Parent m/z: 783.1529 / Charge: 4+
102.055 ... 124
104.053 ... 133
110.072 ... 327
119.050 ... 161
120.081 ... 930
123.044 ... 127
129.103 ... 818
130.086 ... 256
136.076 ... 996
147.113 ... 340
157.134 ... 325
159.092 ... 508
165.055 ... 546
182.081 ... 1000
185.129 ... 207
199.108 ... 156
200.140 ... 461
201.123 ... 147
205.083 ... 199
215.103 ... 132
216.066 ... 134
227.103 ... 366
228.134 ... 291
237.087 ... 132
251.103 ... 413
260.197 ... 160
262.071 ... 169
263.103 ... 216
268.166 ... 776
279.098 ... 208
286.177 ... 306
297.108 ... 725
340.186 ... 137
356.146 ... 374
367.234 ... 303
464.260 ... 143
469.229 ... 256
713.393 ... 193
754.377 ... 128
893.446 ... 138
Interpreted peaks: 182.081 is y1; 297.108 is y2; 228.134 is b2; 464.260 is b4; 893.446 is b9; 754.377 is b15++; 279.098 is y2-H2O; 200.140 is a2; 157.134 is int(IA-CO); 185.129 is int(IA); 199.108 is int(PE-CO); 215.103 is int(VD); 227.103 is int(PE); 356.146 is int(PEE); 469.229 is int(PEEL); 102.055 is immonium E; 110.072 is immonium H; 120.081 is immonium F; 136.076 is immonium Y; 159.092 is immonium W
Peptide call: NIVHGSDAVASAQKEIALWFKPEELVDY, 60%; alternatively other, 40%

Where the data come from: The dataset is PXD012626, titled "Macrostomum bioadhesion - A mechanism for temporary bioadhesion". The analysed material came from Macrostomum lignano. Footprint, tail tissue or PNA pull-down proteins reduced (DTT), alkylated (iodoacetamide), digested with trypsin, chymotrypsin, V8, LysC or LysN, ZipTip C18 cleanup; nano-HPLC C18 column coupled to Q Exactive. Cleavage enzyme: trypsin. How were the spectra acquired? On Q Exactive, using HCD.